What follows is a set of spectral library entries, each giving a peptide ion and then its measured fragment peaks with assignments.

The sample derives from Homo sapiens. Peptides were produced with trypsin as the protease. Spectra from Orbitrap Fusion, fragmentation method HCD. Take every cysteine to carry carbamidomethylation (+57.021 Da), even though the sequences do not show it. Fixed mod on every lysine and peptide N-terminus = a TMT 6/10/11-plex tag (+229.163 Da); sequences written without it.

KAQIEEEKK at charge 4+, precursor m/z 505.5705
mz[131.4046]=5
mz[175.1183]=7
mz[185.9665]=5
mz[226.2701]=30
mz[227.4762]=4
mz[230.1693]=50 tag ion
mz[248.1807]=43
mz[280.2198]=15
mz[289.1604]=9
mz[294.2169]=11 b1++
mz[303.2238]=4
mz[315.7377]=6
mz[329.7339]=10 b2++
mz[361.2095]=12
mz[367.2717]=5 y2++
mz[376.2742]=10 y1+
mz[379.7672]=10
mz[393.7627]=25 b3++
mz[415.6889]=5
mz[429.6906]=7
mz[431.7958]=6 y3++
mz[433.8765]=5
mz[436.3058]=6
mz[492.2474]=10
mz[496.3115]=10 y4++
mz[501.3163]=8 precursor-NH3++++
mz[501.5641]=12 precursor-NH3++++ 13C
mz[514.8235]=7 b5++
mz[554.6718]=10
mz[560.8264]=6 y5++
mz[581.2910]=16
mz[597.3686]=13
mz[607.2737]=14
mz[615.3806]=11
mz[616.0417]=12
mz[617.3752]=13 y6++
mz[621.0472]=36
mz[621.3810]=85
mz[622.0510]=100
mz[631.0708]=5
mz[664.3040]=5
mz[681.4019]=5 y7++
mz[682.3743]=5
mz[716.9302]=7 y8++
mz[717.4221]=10
mz[721.3175]=15
mz[786.5138]=6 b3+
mz[817.4940]=8
mz[843.9911]=10
mz[852.0086]=16
mz[853.0118]=30
mz[855.0223]=19
mz[914.3975]=12
mz[1547.9138]=7
P(correct): 99%